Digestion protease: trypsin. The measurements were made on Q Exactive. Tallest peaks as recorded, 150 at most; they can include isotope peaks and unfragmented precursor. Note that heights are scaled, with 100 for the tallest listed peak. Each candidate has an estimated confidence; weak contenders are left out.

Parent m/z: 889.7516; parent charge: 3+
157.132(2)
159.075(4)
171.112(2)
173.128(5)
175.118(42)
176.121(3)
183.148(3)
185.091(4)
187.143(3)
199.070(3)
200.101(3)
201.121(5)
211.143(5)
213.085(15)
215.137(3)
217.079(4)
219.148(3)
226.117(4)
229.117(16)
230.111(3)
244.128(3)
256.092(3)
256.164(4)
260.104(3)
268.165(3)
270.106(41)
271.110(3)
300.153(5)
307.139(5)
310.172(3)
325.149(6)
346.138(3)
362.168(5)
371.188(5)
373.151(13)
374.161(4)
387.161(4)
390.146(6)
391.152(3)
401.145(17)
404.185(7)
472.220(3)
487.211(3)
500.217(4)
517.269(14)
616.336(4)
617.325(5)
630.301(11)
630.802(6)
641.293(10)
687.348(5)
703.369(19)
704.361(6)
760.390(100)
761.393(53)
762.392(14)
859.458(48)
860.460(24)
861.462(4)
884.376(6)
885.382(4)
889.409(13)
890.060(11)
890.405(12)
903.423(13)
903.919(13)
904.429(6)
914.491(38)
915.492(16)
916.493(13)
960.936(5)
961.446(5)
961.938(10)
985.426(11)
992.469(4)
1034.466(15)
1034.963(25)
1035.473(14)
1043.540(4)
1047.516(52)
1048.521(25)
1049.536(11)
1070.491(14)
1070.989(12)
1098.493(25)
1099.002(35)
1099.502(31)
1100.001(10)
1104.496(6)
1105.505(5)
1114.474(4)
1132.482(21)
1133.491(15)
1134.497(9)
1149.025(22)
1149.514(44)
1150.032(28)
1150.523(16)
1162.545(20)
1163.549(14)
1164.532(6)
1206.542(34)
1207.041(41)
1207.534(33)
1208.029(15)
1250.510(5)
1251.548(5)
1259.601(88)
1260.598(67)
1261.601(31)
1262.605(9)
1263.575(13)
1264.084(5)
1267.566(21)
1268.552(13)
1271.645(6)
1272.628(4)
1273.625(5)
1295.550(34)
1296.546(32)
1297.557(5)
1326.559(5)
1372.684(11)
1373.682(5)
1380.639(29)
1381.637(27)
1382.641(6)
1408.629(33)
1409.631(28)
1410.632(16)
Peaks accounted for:
175.12 → y1
404.19 → y3
517.27 → y4
616.34 → y5
703.37 → y6
760.39 → y7
859.46 → y8
1047.52 → y10
1162.55 → y11
1259.60 → y12
630.30 → y12++
1372.68 → y13
960.94 → y17++
1034.47 → y18++
1098.49 → y20++
1149.03 → y21++
1206.54 → y22++
256.16 → b3
371.19 → b4
884.38 → b9
985.43 → b10
1132.48 → b11
1295.55 → b12
1408.63 → b13
387.16 → y3-NH3
1114.47 → b11-H2O
1104.50 → a11
1380.64 → a13
159.08 → internal TG
183.15 → internal LP-CO
185.09 → internal PD-CO
199.07 → internal DT-H2O
201.12 → internal LD-CO
211.14 → internal LP
213.09 → internal PD
217.08 → internal DT
226.12 → internal VGS-H2O
229.12 → internal LD
230.11 → internal TGA
244.13 → internal VGS
270.11 → internal PDG
300.15 → internal ALD
401.15 → internal PDGM
500.22 → internal PDGMV
176.12 → y1 13C
271.11 → internal PDG 13C
630.80 → y12++ 13C
761.39 → y7 13C
762.39 → y7 13C2
860.46 → y8 13C
861.46 → y8 13C2
885.38 → b9 13C
961.45 → y17++ 13C
1034.96 → y18++ 13C
1035.47 → y18++ 13C2
1048.52 → y10 13C
1099.00 → y20++ 13C
1099.50 → y20++ 13C2
1100.00 → y20++ 13C3
1105.51 → a11 13C
1133.49 → b11 13C
1134.50 → b11 13C2
1163.55 → y11 13C
1207.04 → y22++ 13C
1207.53 → y22++ 13C2
1208.03 → y22++ 13C3
1260.60 → y12 13C
1261.60 → y12 13C2
1262.61 → y12 13C3
1296.55 → b12 13C
1297.56 → b12 13C2
1373.68 → y13 13C
1381.64 → a13 13C
1382.64 → a13 13C2
1409.63 → b13 13C
1410.63 → b13 13C2
First choice: AALDTGAFDTFYLPDGMVGSVLNDR with a sodium ion in place of a proton (+21.982 Da); the site is not settled, probability 0.90